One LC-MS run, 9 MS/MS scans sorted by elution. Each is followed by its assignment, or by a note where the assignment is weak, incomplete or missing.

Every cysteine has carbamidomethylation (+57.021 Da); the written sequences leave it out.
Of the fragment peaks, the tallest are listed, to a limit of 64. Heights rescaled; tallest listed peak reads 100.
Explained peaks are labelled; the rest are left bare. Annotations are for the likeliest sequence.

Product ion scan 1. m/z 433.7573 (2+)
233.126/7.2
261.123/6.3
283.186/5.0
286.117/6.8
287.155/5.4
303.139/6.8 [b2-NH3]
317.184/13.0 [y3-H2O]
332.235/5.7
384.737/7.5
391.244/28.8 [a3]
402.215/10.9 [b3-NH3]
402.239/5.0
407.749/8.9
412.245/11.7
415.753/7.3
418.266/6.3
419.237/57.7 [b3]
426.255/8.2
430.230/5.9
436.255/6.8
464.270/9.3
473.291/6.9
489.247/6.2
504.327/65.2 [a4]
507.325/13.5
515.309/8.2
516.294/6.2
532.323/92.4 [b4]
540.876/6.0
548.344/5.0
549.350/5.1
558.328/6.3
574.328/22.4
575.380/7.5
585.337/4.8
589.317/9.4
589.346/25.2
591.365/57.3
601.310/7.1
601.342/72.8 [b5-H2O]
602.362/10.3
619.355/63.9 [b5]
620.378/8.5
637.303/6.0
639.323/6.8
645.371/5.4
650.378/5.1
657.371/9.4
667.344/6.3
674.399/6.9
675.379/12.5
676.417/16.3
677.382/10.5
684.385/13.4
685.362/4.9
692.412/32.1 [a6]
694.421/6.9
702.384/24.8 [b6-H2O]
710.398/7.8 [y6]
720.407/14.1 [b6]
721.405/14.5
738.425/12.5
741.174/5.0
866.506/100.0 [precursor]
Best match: RYVLSTK (0.98)
Calculated mass: 865.5022 Da
Precursor error: -2.4 ppm
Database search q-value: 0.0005
Protein: Uncharacterized protein (CCNA_00398, A0A0H3C6R0)
Protein's organism: Caulobacter vibrioides

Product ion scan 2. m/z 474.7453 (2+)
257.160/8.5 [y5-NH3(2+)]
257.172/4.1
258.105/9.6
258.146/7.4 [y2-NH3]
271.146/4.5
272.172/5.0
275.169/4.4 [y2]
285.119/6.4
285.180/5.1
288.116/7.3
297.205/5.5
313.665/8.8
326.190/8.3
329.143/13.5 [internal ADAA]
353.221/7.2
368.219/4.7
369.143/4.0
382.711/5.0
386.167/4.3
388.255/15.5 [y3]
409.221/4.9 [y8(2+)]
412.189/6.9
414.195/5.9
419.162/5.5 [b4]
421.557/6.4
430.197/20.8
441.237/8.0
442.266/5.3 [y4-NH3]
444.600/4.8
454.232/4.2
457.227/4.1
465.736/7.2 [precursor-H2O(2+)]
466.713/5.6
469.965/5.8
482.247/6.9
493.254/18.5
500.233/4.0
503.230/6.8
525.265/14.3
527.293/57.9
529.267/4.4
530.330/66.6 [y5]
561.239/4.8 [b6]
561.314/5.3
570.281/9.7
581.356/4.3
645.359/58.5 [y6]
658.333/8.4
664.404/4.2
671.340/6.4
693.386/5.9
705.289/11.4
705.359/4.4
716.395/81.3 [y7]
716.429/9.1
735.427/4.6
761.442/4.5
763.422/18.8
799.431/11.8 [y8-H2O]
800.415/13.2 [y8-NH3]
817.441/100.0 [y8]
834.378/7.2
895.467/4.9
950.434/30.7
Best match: MTADAALQK (0.99)
Calculated mass: 947.4746 Da
Precursor error: +1.5 ppm
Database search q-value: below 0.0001
Protein: Uncharacterized protein (CCNA_02026, A0A0H3CAX9)
Protein's organism: Caulobacter vibrioides

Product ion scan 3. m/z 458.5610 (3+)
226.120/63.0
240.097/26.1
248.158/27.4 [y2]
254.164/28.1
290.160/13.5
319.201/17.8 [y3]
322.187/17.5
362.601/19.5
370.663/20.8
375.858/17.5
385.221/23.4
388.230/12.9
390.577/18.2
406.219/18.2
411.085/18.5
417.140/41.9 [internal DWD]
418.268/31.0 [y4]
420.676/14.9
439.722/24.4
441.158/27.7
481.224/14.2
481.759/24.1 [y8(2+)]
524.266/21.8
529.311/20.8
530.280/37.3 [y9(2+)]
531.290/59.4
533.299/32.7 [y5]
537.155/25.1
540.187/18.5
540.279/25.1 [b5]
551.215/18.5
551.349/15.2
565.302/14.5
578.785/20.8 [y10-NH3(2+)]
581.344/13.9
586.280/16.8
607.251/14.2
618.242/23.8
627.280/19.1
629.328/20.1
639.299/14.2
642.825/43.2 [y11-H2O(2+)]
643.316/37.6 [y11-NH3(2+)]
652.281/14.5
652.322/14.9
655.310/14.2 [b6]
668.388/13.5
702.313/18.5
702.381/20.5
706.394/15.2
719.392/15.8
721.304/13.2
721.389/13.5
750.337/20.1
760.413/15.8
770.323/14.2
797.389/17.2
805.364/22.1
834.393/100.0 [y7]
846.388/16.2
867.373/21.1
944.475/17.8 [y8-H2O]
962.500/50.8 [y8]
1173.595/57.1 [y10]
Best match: AENPKDWDVATK (0.99)
Calculated mass: 1372.6623 Da
Precursor error: -0.8 ppm
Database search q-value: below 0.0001
Protein: O-succinylhomoserine sulfhydrylase (metZ, A0A0H3C9I9)
Protein's organism: Caulobacter vibrioides

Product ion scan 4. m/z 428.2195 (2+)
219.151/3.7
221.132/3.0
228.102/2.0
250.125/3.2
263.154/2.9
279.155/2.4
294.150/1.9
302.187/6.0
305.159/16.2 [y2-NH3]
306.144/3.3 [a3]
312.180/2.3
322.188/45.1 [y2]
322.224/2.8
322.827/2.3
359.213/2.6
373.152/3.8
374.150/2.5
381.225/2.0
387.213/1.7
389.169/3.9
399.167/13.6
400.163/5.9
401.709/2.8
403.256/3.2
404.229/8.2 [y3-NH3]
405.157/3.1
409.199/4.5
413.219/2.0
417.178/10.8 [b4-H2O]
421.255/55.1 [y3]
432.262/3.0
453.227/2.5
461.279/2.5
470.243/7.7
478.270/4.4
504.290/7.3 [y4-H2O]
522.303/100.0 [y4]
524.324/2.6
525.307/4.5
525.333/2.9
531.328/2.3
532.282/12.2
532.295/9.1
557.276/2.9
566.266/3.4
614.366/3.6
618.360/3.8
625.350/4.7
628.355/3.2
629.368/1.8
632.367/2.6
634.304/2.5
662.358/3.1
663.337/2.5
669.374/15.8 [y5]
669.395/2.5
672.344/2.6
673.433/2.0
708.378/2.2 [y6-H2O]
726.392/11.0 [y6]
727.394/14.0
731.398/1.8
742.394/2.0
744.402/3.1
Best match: EGFTVFR (0.99)
Calculated mass: 854.4287 Da
Precursor error: -4.9 ppm
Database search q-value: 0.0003
Protein: Aminopeptidase N (pepN, P37893)
Protein's organism: Caulobacter vibrioides

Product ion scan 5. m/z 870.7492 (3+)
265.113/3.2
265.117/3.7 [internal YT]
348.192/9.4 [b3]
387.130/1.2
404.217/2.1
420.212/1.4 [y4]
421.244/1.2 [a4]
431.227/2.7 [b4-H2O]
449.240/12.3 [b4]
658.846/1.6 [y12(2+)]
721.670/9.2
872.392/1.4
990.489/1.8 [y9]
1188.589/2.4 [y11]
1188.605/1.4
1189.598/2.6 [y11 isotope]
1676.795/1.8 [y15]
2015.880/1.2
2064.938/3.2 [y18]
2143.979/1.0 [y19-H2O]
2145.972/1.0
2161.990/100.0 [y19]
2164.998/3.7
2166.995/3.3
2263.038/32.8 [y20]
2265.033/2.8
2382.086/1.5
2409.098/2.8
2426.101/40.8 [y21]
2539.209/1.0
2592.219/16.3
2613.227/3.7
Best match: AIYTPCEVCAEKPTPTWSVSADK (0.90)
Calculated mass: 2609.2142 Da
Precursor error: +4.4 ppm
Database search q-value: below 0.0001
Protein: LPS-assembly protein LptD (lptD, A0A0H3CA88)
Protein's organism: Caulobacter vibrioides

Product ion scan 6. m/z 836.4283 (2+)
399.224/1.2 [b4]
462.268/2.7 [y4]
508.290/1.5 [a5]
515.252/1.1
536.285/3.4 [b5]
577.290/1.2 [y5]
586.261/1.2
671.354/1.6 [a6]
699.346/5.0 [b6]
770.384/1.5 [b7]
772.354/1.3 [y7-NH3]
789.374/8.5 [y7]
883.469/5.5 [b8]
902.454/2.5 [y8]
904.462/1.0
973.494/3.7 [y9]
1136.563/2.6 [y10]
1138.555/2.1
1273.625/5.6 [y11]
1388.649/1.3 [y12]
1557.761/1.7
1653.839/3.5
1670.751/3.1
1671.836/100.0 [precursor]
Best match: IGLDHYALPDDSLSR (0.90)
Calculated mass: 1670.8264 Da
Precursor error: +9.4 ppm
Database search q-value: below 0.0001
Protein: Coproporphyrinogen-III oxidase (hemN, A0A0H3C9G8)
Protein's organism: Caulobacter vibrioides

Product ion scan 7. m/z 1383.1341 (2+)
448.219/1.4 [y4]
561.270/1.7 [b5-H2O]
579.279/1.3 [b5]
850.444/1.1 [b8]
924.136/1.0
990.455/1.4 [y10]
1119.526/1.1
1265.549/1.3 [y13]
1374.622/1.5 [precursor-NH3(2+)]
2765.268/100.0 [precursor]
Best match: YTNTVTGLTYATDVM[Oxidation]GASGSPDVSADR (0.60); alternatively none of these (0.40)

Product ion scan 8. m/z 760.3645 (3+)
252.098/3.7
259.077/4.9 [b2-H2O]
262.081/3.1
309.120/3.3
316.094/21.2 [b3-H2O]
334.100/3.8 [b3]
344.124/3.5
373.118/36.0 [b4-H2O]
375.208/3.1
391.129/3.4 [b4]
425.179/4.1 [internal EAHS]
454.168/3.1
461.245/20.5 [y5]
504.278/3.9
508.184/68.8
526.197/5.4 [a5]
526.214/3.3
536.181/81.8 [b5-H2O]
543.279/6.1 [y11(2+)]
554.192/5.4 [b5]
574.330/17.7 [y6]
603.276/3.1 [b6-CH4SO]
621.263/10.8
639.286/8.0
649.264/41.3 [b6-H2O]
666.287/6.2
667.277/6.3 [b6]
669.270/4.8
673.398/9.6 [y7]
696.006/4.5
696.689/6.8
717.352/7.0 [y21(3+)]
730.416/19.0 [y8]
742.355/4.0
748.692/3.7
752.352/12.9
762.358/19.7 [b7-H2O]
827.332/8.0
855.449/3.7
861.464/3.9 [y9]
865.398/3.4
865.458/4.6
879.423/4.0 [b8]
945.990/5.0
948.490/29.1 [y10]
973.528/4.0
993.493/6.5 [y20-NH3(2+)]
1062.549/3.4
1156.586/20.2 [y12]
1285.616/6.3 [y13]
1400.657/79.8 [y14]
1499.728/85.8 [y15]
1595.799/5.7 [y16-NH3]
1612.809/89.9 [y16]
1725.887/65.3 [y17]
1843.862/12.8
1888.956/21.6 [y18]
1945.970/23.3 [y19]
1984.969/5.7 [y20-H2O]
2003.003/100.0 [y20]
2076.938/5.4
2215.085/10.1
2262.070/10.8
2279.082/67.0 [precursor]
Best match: EM[Oxidation]GGYLLVDEAHSMGVLGATGR (0.99)
Calculated mass: 2278.0722 Da
Precursor error: -0.2 ppm
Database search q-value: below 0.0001
Protein: Serine palmitoyltransferase (spt, A0A0H3C7E9)
Protein's organism: Caulobacter vibrioides

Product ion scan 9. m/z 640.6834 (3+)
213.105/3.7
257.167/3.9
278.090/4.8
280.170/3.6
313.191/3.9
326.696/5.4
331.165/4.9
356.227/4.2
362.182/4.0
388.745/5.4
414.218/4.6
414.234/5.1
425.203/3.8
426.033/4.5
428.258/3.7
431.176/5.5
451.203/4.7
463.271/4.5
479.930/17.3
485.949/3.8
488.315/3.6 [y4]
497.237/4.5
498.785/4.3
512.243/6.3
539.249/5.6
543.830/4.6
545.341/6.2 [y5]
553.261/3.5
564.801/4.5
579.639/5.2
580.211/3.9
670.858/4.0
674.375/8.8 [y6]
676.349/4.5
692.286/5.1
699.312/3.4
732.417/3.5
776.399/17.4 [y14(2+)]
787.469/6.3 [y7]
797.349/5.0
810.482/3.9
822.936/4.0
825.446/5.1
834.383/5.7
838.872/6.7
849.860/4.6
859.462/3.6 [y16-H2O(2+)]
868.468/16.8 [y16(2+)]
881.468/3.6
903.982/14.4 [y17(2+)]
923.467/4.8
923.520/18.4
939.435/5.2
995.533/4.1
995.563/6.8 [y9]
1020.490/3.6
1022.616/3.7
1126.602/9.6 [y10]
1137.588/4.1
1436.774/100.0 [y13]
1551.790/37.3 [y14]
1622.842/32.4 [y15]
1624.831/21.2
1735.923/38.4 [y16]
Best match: IALADPNVMAHLEGLTVR (0.99)
Calculated mass: 1919.0299 Da
Precursor error: -0.8 ppm
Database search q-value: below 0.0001
Protein: Leucine--tRNA ligase (leuS, B8GW27)
Protein's organism: Caulobacter vibrioides

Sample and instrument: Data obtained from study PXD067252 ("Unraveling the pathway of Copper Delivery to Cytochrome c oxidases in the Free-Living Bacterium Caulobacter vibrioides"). The sample under study is from Caulobacter vibrioides NA1000. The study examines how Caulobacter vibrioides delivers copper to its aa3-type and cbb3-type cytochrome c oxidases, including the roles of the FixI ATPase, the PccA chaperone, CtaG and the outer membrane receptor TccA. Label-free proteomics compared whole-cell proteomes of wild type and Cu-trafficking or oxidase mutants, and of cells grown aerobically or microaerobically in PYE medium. Recorded for this sample: strain: NA1000; material: whole cells. The protein sample was treated with trypsin for digestion. MS used: timsTOF Pro.